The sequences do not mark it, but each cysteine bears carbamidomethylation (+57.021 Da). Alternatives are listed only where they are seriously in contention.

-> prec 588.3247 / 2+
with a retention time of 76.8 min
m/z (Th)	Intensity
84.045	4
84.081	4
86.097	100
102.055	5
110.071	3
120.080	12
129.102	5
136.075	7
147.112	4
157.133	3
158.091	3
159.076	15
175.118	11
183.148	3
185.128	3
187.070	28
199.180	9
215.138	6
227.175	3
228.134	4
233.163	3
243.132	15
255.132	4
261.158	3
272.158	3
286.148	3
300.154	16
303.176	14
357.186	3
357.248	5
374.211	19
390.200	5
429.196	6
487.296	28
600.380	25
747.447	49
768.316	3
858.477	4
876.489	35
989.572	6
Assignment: DALEFLLAGAR, 99%
Monoisotopic mass: 1174.6346 Da
Error: +0.2 ppm
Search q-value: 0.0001
Order taken from the database: D1-A2, G9-A10
Ions assigned: Imm-E-H2O (84.045), Imm-L/I (86.097), Imm-E (102.055), Imm-F (120.080), internal AL-CO (157.133), y1-NH3 (158.091), a2 (159.076), y1 (175.118), internal AL (185.128), b2 (187.070), internal LL-CO (199.180), internal LE-CO (215.138), internal LL (227.175), internal FL-CO (233.163), internal LE (243.132), internal FL (261.158), a3 (272.158), y3-NH3 (286.148), b3 (300.154), y3 (303.176), y4-NH3 (357.186), y4 (374.211), internal LEF (390.200), b4 (429.196), y5 (487.296), y6 (600.380), y7 (747.447), y8-H2O (858.477), y8 (876.489), y9 (989.572)

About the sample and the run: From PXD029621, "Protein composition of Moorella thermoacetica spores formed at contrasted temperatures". This one is from Moorella thermoacetica ATCC 39073. Conditions of this sample: strain: ATCC 39073; material: spores; treatment: sporulation at 55 °C; medium: meat liver agar; extract: total spore protein extract. Enzyme: trypsin. Recorded with HCD fragmentation (instrument: Exactive Plus).